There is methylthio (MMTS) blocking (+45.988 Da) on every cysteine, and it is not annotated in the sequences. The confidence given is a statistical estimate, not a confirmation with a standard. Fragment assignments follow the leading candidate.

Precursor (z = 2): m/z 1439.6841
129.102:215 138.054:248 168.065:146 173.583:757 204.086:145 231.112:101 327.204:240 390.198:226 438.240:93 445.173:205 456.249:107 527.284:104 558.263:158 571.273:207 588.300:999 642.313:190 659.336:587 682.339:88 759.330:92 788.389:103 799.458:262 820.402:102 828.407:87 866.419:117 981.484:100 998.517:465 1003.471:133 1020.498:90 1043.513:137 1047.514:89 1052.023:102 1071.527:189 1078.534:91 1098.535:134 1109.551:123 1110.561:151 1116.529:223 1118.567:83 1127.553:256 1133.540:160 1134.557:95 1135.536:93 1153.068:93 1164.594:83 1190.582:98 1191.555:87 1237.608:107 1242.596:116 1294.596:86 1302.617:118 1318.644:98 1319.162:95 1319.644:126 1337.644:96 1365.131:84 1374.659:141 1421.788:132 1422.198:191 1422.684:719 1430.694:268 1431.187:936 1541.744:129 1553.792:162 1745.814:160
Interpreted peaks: int(PTK) = 327.204, y3 = 390.198, b4-NH3 = 445.173, int(PTKE) = 456.249, b5-NH3 = 558.263, y5-NH3 = 571.273, y5 = 588.300, y6-NH3 = 642.313, y6 = 659.336, b7-H2O = 759.330, y7 = 788.389, y9-NH3 = 981.484, y9 = 998.517, y10-H2O = 1109.551, y10-H2O isotope = 1110.561, b10-NH3 = 1116.529, y10 = 1127.553, b10 = 1133.540, b11 = 1190.582, y23++ = 1237.608, y11 = 1242.596, b12-H2O = 1319.644, b12 = 1337.644, b25-NH3++ = 1365.131, p-H2O++ = 1430.694, p-NH3++ = 1431.187, y14 = 1541.744, y16 = 1745.814
Candidate: QFEGLSDDKLGFGLEDEPLEAPTKEN
ID confidence: highly likely
Modified residues: none | Share of listed intensity explained: 54% | Cleavages seen: 11 of 25 | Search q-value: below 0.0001 | Taxon: Mus musculus | Neutral mass: 2877.354 Da | Order not fixed by the main ion series: Q1-E3, G4-L10, G13-E15, P18-L19, P22-T23, K24-N26

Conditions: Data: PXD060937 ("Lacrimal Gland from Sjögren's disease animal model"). Source organism: Mus musculus. Recorded for this sample: material: lacrimal gland; strain: BALB/c; health: healthy control; time: 38 weeks of age; extract: urea lysate, S-Trap tryptic digest. Enzyme: trypsin. Data were collected with HCD fragmentation on Orbitrap Fusion ETD.